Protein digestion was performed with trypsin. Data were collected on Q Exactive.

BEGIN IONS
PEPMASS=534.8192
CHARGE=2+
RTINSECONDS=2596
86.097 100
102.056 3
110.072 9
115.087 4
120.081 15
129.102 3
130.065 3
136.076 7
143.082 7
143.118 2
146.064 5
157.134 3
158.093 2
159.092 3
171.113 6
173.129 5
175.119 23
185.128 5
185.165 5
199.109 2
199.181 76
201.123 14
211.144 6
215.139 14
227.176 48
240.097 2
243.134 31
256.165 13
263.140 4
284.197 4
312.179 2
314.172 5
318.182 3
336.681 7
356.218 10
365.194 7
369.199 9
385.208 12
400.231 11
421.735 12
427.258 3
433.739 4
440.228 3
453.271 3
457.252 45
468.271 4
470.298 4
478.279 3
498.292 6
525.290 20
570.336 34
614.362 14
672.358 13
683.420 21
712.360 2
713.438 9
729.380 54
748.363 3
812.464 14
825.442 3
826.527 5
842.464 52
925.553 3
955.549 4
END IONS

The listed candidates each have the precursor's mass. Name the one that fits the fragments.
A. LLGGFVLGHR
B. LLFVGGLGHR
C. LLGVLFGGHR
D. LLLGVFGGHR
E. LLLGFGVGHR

Pick E, LLLGFGVGHR. b and y ion matches: 9 for A, 8 for B, 9 for C, 12 for D and 14 for E.

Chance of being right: 99%
Identified fragments: 86.097 is imm(L/I), 110.072 is imm(H), 120.081 is imm(F), 143.118 is internal-LG-CO, 158.093 is y1-NH3, 171.113 is internal-LG, 175.119 is y1, 199.181 is a2, 227.176 is b2, 284.197 is internal-LLG, 312.179 is y2, 318.182 is internal-LGF, 336.681 is y6(2+), 365.194 is y7(2+), 369.199 is y3, 421.735 is y8(2+), 468.271 is y4, 478.279 is y9(2+), 525.290 is y5, 672.358 is y6, 712.360 is y7-NH3, 729.380 is y7, 825.442 is y8-NH3, 842.464 is y8, 955.549 is y9